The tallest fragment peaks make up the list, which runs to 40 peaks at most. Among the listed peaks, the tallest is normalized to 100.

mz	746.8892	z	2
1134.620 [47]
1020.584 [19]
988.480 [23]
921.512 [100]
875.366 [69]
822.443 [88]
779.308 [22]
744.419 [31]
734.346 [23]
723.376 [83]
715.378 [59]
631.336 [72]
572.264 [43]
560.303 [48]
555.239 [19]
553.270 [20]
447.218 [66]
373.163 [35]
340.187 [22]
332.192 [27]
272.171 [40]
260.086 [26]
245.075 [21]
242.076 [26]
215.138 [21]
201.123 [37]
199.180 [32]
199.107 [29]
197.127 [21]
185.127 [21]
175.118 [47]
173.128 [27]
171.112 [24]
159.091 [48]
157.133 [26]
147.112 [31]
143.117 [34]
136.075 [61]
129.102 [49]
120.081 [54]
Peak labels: {"y1 +R": 175.118, "y5": 553.270, "y7 +GL": 723.376, "y8 +V": 822.443, "y9 +V": 921.512, "y10 +V": 1020.584, "y11 +N": 1134.620, "b3 +DSG": 260.086, "b6 +VNV": 572.264, "b3-18": 242.076, "b6-17": 555.239, "Imm-Y": 136.075}
Candidate peptides:
- DSGVNVVVGLYAGSR - 99%
Mods: none | Calculated monoisotopic mass: 1491.7682 Da | Share of listed intensity explained: 36% | Observed mass: 1491.764 Da | Stretches of unproven order: D1-G3, G9-L10, Y11-S14

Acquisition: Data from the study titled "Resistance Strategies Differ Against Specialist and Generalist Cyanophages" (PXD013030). Sample details: organism: Synechococcus; treatment: cyanophage infection. enzyme=trypsin. Acquired on Q Exactive with HCD.